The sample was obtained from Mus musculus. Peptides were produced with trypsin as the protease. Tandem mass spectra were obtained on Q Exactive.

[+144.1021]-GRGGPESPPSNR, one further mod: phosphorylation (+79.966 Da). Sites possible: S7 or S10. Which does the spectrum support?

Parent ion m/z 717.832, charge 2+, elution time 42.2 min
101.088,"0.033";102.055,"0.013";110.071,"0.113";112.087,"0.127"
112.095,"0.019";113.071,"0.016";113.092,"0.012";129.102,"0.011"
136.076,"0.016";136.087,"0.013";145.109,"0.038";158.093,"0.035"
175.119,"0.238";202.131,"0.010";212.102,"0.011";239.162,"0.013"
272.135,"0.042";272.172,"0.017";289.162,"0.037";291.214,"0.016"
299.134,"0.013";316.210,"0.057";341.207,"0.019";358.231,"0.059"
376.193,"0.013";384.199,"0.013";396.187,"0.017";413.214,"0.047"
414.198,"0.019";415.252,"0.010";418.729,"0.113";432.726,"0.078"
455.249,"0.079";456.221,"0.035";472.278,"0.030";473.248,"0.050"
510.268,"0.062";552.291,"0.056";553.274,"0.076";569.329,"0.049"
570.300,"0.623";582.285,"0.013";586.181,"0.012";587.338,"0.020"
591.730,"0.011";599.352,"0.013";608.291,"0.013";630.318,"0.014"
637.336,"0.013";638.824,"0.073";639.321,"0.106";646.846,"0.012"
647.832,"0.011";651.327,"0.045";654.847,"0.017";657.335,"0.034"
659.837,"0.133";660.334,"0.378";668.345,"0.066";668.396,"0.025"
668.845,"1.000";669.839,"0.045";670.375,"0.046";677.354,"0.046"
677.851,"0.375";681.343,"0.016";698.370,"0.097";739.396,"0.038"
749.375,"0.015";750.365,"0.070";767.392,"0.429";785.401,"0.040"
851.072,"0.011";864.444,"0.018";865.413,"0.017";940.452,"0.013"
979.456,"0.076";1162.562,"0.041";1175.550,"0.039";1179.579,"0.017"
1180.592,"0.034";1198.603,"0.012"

The site turns out to be S7: [+144.1021]-GRGGPES[+79.9663]PPSNR. Ion evidence (y(3) at 376.193, y(4) at 473.248 and y(5) at 570.300) fits S7, not S10.

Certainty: 99%
Annotated peaks:
102.06	immonium E
112.09	immonium R-NH3
113.09	immonium R-NH3 isotope
145.11	cleaved tag
158.09	y(1)-NH3
175.12	y(1)
202.13	b(1)
212.10	int(GGP)
272.14	y(2)-NH3
289.16	y(2)
299.13	int(PSN)
341.21	b(2)-NH3
358.23	b(2)
376.19	y(3)
384.20	b(7)-H3PO4++
396.19	int(PPSN)
415.25	b(3)
432.73	b(8)-H3PO4++
455.25	b(4)-NH3
456.22	y(4)-NH3
472.28	b(4)
473.25	y(4)
553.27	y(5)-NH3
569.33	b(5)
570.30	y(5)
639.32	y(6)-H3PO4
668.85	p-H3PO4++
670.38	a(6)
681.34	b(6)-NH3
698.37	b(6)
767.39	b(7)-H3PO4
864.44	b(8)-H3PO4
865.41	y(8)-H3PO4
979.46	y(10)-H3PO4
1162.56	b(11)-H3PO4